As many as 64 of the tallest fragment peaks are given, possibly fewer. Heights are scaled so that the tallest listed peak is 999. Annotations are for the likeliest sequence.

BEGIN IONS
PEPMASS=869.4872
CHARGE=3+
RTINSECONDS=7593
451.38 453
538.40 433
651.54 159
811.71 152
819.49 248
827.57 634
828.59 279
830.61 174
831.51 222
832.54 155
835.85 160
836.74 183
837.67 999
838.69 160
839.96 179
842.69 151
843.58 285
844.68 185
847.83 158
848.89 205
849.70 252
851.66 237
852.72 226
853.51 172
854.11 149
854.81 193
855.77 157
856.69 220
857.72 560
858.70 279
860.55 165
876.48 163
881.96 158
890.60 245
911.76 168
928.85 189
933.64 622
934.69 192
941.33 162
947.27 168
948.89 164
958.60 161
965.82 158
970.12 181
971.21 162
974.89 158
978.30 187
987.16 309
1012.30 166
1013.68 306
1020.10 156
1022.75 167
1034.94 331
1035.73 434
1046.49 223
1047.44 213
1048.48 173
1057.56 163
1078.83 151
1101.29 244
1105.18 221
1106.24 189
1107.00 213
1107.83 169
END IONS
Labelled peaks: y1 +K(tmtpro) at 451.38 | y2 +S at 538.40 | y3 +L at 651.54 | y6 +GPQ at 933.64 | y13++ at 890.60 | b5 at 827.57 | b12++ at 837.67 | b16++ at 1034.94 | b17++ +S at 1078.83 | b5 isotope at 828.59 | y6 isotope at 934.69
Peptide call: (tmtpro)-VNLPVPMFEDNLGPQLSK(tmtpro)
Chance of being right: 90%
Precursor mass error: -1.4 ppm | Explained intensity: 29% | From protein: Coiled-coil domain-containing protein 8 (CCDC8, Q9H0W5) | Protein positions: 173-190 | Taxon: Homo sapiens | Neutral mass: 2605.440 Da

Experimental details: organism=Homo sapiens. The sample: strain: HEK293T; material: cultured cells; extract: AHA-labelled newly synthesized proteins, streptavidin enrichment. The enzyme used for digestion was trypsin. Fragmentation by CID; spectra measured on Orbitrap Fusion Lumos. Fragment m/z values are accurate only to about 0.5.